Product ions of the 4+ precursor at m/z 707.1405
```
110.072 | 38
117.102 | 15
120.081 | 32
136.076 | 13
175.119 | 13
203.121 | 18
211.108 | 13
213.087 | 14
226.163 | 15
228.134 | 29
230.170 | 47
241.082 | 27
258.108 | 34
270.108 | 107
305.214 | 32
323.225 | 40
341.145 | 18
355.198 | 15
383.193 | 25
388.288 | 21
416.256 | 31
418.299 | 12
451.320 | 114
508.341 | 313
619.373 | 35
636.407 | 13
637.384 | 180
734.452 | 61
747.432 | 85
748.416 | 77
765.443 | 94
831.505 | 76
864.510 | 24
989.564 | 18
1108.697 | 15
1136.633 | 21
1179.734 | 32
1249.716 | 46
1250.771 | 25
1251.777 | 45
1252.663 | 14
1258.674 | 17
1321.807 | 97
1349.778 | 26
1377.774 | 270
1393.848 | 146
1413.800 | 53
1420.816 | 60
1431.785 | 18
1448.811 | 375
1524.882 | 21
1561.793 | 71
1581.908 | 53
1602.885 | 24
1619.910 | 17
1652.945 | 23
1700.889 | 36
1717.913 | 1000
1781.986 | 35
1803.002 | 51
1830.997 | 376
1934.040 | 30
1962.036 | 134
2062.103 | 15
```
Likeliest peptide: [TMTpro]-FFRPHFLQAPGDLMVQEGK[TMTpro] - 99%
PTMs: a TMTpro tag on the N-terminus and a TMTpro tag on K19 | Monoisotopic mass: 2824.5344 Da | Error: -0.5 ppm | Matched intensity: 77% | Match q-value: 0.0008 | Taxon: Python bivittatus | Precursor neutral mass: 2824.533 Da | Stretches of unproven order: F1-H5, P10-G11
Fragment assignments:
1717.91,b12
1831.00,b13
1448.81,b9
508.34,y2
1377.77,b8
637.38,y3
1962.04,b14
451.32,y1
270.11,int(PGD)
765.44,y4
747.43,y4-H2O
748.42,y4-NH3
1420.82,a9
1803.00,a13
1249.72,b7
110.07,immonium H
1700.89,b12-NH3
619.37,y3-H2O
258.11,int(QE)
120.08,immonium F
305.21,intact tag
1934.04,a14
228.13,int(VQ)
1349.78,a8
383.19,int(PGDL)
864.51,y5
1602.89,b11
1136.63,b6
1431.79,b9-NH3
341.15,int(APGD)
989.56,b5
226.16,y1 2+

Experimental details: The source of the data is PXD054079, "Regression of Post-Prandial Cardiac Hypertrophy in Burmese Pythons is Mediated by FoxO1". This one is from Python bivittatus. Sample conditions: material: heart ventricle tissue; mixed: pooled feeding timepoints (TMT multiplex). Proteins were cut into peptides with trypsin. Instrument: Q Exactive HF-X. Fragment peaks have been charge-reduced to 1+ wherever their charge could be determined.